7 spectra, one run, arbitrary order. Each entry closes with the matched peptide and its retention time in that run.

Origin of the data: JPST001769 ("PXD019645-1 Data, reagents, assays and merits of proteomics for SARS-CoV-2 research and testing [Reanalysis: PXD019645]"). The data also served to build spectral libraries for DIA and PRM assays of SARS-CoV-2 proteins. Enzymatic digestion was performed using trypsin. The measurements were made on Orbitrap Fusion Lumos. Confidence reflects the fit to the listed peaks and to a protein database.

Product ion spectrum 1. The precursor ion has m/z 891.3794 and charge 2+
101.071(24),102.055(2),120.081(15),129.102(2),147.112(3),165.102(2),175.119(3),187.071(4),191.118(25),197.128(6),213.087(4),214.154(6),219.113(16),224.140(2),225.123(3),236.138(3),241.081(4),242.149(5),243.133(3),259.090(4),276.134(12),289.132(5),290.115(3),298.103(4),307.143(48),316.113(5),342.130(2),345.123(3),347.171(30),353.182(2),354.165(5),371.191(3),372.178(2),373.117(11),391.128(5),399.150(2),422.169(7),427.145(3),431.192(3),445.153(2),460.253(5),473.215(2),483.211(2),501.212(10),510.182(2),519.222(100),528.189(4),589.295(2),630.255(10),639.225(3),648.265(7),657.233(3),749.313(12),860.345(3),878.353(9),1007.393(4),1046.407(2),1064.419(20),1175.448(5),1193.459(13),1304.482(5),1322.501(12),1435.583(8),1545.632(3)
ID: AFQLEEGEETEPDC[Carbamidomethyl]K
Estimated probability: 0.99
Peak labels: 519.222 y4, 307.143 y2, 347.171 b3, 191.118 a2, 101.071 Q immonium, 1064.419 y9, 219.113 b2, 120.081 F immonium, 1193.459 y10, 749.313 y6, 1322.501 y11, 276.134 int. FQ, 373.117 int. PDC[Carbamidomethyl], 630.255 y5-18, 501.212 y4-18, 878.353 y7, 1435.583 y12, 422.169 y3, 648.265 y5, 214.154 int. QL-28, 460.253 b4, 1175.448 y10-18, 354.165 int. LEE-18, 1304.482 y11-18, 316.113 int. EEG, 242.149 int. QL, 289.132 y2-18, 1007.393 y8, 213.087 int. PD, 259.090 int. EE, 241.081 int. EE-18, 298.103 int. EEG-18, 187.071 int. EG, 371.191 int. QLE, 225.123 int. LE-18, 243.133 int. LE, 290.115 y2-17, 860.345 y7-18, 1545.632 y13-18, 147.112 y1, 102.055 E immonium, 589.295 b5, 445.153 int. EEGE, 129.102 y1-18, 342.130 int. EPD, 353.182 int. QLE-18, 1046.407 y9-18, 372.178 int. LEE
Elution time: 8.3 minutes

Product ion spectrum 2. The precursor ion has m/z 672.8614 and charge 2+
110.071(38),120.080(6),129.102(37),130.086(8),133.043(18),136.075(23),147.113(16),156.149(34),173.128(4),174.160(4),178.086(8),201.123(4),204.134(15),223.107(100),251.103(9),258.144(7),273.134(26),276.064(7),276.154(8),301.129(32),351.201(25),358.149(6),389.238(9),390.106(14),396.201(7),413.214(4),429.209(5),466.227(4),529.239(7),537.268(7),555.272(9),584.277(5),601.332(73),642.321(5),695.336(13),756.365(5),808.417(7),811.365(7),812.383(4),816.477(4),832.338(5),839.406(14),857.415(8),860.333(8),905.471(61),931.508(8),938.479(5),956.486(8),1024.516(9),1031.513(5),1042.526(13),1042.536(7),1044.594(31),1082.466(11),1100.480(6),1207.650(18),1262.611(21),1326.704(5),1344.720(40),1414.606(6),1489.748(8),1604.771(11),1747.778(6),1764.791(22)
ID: HYLDINTVLEK
Estimated probability: 0.99
Peak labels: 1344.720 prec, 110.071 H immonium, 129.102 y1-18, 301.129 b2, 1044.594 y9, 273.134 a2, 136.075 Y immonium, 1207.650 y10, 147.113 y1, 839.406 b7-18, 389.238 y3, 956.486 b8, 857.415 b7, 931.508 y8, 276.154 y2, 130.086 y1-17, 396.201 b3-18, 258.144 y2-18, 529.239 b4, 756.365 b6, 429.209 b7^2+, 938.479 b8-18, 642.321 b5, 816.477 y7
Likely co-fragmented peptide: SYC[Carbamidomethyl]DNLGYHPLSAADFGK, 3+, precursor 672.30. Ions: 204.134 y2, 251.103 b2, 351.201 y3, 466.227 y4, 537.268 y5, 695.336 y7, 808.417 y8, 905.471 y9, 1042.526 y10, 1262.611 y12, 1489.748 y14, 1604.771 y15, 1764.791 y16
Elution time: 10.4 minutes

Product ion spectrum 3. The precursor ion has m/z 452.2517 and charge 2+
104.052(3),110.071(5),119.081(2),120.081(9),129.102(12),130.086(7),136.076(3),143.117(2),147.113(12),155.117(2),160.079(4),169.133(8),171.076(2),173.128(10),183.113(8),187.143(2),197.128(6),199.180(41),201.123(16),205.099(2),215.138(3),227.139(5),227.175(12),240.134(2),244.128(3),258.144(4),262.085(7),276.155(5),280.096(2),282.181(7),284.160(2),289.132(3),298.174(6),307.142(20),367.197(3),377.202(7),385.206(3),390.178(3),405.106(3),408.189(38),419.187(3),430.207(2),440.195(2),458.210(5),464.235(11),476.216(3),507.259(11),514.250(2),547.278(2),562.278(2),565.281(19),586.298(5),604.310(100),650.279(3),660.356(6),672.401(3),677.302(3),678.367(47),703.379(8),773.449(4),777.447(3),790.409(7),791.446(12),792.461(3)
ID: LSVPVTC[Carbamidomethyl]K
Estimated probability: 0.99
Peak labels: 604.310 y5, 408.189 y3, 307.142 y2, 201.123 b2, 147.113 y1, 129.102 y1-18, 507.259 y4, 173.128 a2, 169.133 int. VP-28, 703.379 y6, 183.113 b2-18, 262.085 int. TC[Carbamidomethyl], 282.181 b3-18, 130.086 y1-17, 790.409 y7, 197.128 int. VP, 298.174 int. PVT, 586.298 y5-18, 289.132 y2-18, 390.178 y3-18, 284.160 int. SVP
Elution time: 6.8 minutes

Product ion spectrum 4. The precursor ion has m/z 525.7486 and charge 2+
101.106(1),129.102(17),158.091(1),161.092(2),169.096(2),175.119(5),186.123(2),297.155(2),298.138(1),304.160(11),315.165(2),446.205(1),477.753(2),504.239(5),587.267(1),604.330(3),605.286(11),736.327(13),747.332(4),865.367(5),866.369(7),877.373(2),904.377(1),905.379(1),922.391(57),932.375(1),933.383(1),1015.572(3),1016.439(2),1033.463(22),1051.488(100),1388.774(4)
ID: KGEMTAEER
Estimated probability: 0.99
Peak labels: 922.391 y8, 736.327 y6, 304.160 y2, 605.286 y5, 175.119 y1, 865.367 y7, 504.239 y4, 747.332 b7, 186.123 b2, 297.155 b3-18, 315.165 b3, 169.096 b2-17, 446.205 b4, 101.106 a1, 298.138 b3-17, 158.091 y1-17, 905.379 y8-18 iso1, 904.377 y8-18
Elution time: 2.4 minutes

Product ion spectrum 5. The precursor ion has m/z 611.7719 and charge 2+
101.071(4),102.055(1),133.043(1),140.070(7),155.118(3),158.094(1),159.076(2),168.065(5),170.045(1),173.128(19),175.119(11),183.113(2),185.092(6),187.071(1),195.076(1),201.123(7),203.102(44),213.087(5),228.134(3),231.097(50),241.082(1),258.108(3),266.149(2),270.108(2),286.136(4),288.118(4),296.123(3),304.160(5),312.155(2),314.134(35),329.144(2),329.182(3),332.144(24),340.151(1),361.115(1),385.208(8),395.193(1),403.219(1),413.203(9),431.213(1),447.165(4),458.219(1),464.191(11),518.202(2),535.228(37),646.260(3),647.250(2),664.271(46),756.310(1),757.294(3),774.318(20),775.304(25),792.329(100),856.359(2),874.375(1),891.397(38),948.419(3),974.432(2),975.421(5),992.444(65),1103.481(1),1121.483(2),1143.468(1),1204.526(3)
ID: TETVQEAC[Carbamidomethyl]ER
Estimated probability: 0.99
Peak labels: 792.329 y6, 992.444 y8, 231.097 b2, 664.271 y5, 203.102 a2, 891.397 y7, 535.228 y4, 314.134 b3-18, 775.304 y6-17, 332.144 b3, 774.318 y6-18, 173.128 int. TV-28, 464.191 y3, 175.119 y1, 413.203 b4-18, 201.123 int. TV, 304.160 y2, 213.087 b2-18, 975.421 y8-17, 447.165 y3-17, 101.071 Q immonium, 646.260 y5-18, 258.108 int. QE, 329.182 int. TVQ, 228.134 int. VQ, 518.202 y4-17, 183.113 int. TV-18, 329.144 int. QEA, 1121.483 y9, 974.432 y8-18, 647.250 y5-17, 431.213 b4, 403.219 a4, 102.055 E immonium, 1103.481 y9-18, 133.043 C(cam) immonium, 361.115 int. EAC[Carbamidomethyl], 874.375 y7-17, 158.094 y1-17
Elution time: 3.7 minutes

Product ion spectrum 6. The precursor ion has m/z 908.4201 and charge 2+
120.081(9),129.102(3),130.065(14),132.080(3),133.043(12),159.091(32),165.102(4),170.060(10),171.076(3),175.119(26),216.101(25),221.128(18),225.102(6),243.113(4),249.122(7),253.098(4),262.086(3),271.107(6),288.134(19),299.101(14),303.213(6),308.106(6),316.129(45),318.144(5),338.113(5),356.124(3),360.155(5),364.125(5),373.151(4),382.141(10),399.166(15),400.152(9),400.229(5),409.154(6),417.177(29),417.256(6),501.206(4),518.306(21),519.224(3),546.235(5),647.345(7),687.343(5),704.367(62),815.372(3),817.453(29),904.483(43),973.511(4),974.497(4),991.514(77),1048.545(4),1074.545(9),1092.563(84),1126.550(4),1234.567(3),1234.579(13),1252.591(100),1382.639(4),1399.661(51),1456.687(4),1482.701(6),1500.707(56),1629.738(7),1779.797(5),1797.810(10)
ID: WETFC[Carbamidomethyl]TSSLGETNKR
Estimated probability: 0.99
Peak labels: 1252.591 y11, 1092.563 y10, 991.514 y9, 704.367 y6, 1500.707 y13, 1399.661 y12, 316.129 b2, 904.483 y8, 159.091 W immonium, 417.177 b3, 817.453 y7, 175.119 y1, 518.306 y4, 288.134 a2, 221.128 int. TF-28, 399.166 b3-18, 1234.579 y11-18, 133.043 C(cam) immonium, 1074.545 y10-18, 120.081 F immonium, 647.345 y5, 249.122 int. TF, 1629.738 y14, 1482.701 y13-18, 409.154 int. TFC[Carbamidomethyl], 303.213 y2, 308.106 int. FC[Carbamidomethyl], 417.256 y3, 687.343 y6-17, 400.229 y3-17, 546.235 b4-18, 974.497 y9-17, 1382.639 y12-17, 973.511 y9-18, 262.086 int. C[Carbamidomethyl]T, 815.372 y14^2+
Elution time: 8.2 minutes

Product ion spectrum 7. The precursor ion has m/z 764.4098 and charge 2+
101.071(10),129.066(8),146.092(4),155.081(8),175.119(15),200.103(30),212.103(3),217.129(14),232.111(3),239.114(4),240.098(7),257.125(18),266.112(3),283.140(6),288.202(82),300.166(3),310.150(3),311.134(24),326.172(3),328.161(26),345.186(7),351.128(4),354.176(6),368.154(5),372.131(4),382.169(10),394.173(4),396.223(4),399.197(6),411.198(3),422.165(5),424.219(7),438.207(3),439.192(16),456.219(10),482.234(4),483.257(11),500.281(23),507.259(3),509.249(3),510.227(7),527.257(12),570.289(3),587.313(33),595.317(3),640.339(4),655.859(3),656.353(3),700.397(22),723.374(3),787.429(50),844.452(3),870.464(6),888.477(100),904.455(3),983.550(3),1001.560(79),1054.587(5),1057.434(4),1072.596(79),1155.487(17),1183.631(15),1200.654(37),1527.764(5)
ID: AGAQQALTSLSPDLR
Estimated probability: 0.99
Peak labels: 888.477 y8, 288.202 y2, 1072.596 y10, 1001.560 y9, 787.429 y7, 1200.654 y11, 587.313 y5, 200.103 b3, 328.161 b4, 311.134 b4-17, 500.281 y4, 700.397 y6, 257.125 int. QQ, 439.192 b5-17, 1183.631 y11-17, 175.119 y1, 527.257 b6, 483.257 y4-17, 456.219 b5, 101.071 a2, 129.066 b2, 510.227 b6-17, 399.197 int. AQQA, 870.464 y8-18, 1054.587 y10-18, 640.339 b7, 438.207 b5-18, 983.550 y9-18, 300.166 a4, 655.859 y12-18^2+, 656.353 y12-17^2+, 310.150 b4-18, 509.249 b6-18, 326.172 int. PDL, 723.374 b8-18, 570.289 y5-17
Elution time: 10.8 minutes